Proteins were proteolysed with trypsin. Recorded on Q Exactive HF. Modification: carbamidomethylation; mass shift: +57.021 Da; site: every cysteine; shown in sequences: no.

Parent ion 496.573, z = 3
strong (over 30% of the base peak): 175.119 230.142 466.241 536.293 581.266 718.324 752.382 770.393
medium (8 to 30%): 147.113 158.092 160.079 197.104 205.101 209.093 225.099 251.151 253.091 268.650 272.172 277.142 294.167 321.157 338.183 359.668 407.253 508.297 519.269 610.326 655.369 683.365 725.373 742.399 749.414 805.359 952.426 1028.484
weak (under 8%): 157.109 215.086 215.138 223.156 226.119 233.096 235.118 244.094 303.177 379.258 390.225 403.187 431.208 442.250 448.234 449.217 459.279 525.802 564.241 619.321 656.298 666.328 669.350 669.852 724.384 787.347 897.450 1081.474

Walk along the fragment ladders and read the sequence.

The neutral mass is 1486.697 Da for the 3+ precursor at m/z 496.573.

Series: y; read from: C-terminus; start: water plus a proton (19.018):
y1 175.119: +156.101 = R
y2 338.183: +163.064 = Y
y3 466.241: +128.058 = Q
y4 581.266: +115.025 = D
y5 718.324: +137.058 = H
y6 805.359: +87.035 = S
y7 952.426: +147.067 = F
y8 1081.474: +129.048 = E
Remainder from the last y ion to MH+: 406.23 = a stretch that the mass alone does not identify

Reading from the N-terminal end, the b series starts at a proton (1.007):
b2 294.167: +293.160 = possibly H + R
b3 407.253: +113.086 = L/I
b4 536.293: +129.040 = E
b5 683.365: +147.072 = F
b6 770.393: +87.028 = S

Sequence with mass gaps: <gap 293.160>LEFSHDQYR. Leu and Ile weigh the same, so both are written L.

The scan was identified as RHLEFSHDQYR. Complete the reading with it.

293.160 Da is RH, whose residues add up to 293.160.
Its calculated mass is 1486.707 Da, and the precursor gives 1486.697.

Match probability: 99%
Marked peaks: {"y1-H2O": 157.109, "y1-NH3": 158.092, "y1": 175.119, "SH-CO internal": 197.104, "HL-CO internal": 223.156, "SH internal": 225.099, "DQ internal": 244.094, "HL internal": 251.151, "HD internal": 253.091, "b4++": 268.650, "b2-NH3": 277.142, "b2": 294.167, "y2-NH3": 321.157, "y2": 338.183, "y5++": 359.668, "a3": 379.258, "b3-NH3": 390.225, "y6++": 403.187, "b3": 407.253, "y3-H2O": 448.234, "y3-NH3": 449.217, "y3": 466.241, "a4": 508.297, "b4-NH3": 519.269, "b4": 536.293, "y4-NH3": 564.241, "y4": 581.266, "a5": 655.369, "b5-NH3": 666.328, "b5": 683.365, "y5": 718.324, "a6": 742.399, "b6-H2O": 752.382, "b6": 770.393, "y6-H2O": 787.347, "y6": 805.359, "y7": 952.426, "y8": 1081.474}